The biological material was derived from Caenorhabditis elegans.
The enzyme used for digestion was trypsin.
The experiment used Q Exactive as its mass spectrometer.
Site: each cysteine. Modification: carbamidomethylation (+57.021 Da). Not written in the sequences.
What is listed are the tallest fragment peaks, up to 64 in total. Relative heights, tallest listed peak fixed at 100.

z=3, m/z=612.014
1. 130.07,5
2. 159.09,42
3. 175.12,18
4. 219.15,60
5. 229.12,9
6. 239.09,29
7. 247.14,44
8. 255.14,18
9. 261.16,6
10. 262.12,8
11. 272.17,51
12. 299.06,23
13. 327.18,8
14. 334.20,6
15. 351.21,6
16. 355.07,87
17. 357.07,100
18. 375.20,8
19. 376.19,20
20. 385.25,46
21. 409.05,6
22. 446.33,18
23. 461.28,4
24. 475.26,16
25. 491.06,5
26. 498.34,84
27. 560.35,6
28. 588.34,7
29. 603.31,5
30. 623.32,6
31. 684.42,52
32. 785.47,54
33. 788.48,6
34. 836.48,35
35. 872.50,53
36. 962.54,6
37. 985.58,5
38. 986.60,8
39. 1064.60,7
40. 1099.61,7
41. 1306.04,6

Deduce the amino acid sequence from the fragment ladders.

The neutral mass of the precursor (m/z 612.014, 3+) is 1833.020 Da.

y fragments, read from the C-terminus, starting with one water and one proton (19.018):
y1 175.12: +156.10 = R
y2 272.17: +97.05 = P
y3 385.25: +113.08 = L/I
y4 498.34: +113.09 = L/I
y5 684.42: +186.08 = W
y6 785.47: +101.05 = T
y7 872.50: +87.03 = S
y8 985.58: +113.08 = L/I
y9 1099.61: +114.03 = N
Difference between MH+ and the last y ion: 734.42 = a stretch that the mass alone does not identify

From a start of one proton (1.007), the b ions read from the N-terminal end:
b2 247.14: +246.13 = maybe F + V; order not shown
b4 475.26: +228.12 = maybe D + L/I, or E + V; order not shown
b5 588.34: +113.08 = L/I
b(n) 962.54: +374.20 = a stretch that the mass alone does not identify

The complement of y 1099.61 lies 147.08 from b 588.34: F

So far the sequence reads [246.13][228.12]LFNLSTWLLPR, with masses in place of the unread parts. Mass does not tell L from I, so L stands for either.

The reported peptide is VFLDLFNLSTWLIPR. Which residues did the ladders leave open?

Gap 246.13 -> VF (246.137)
Gap 228.12 -> LD (228.111)
Calculated mass 1833.019 Da; observed 1833.020 Da.

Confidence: 0.99
Fragment annotation:
ion	m/z
y4	498.34
a2	219.15
y6	785.47
y7	872.50
y5	684.42
y2	272.17
y3	385.25
b2	247.14
immonium W	159.09
int. FLD	376.19
y1	175.12
y2-17	255.14
b4	475.26
int. LD	229.12
int. FN	262.12
int. LFN	375.20
b5	588.34
y9	1099.61
b8	962.54
int. FL	261.16
a5	560.35
y5-17^2	334.20
y8	985.58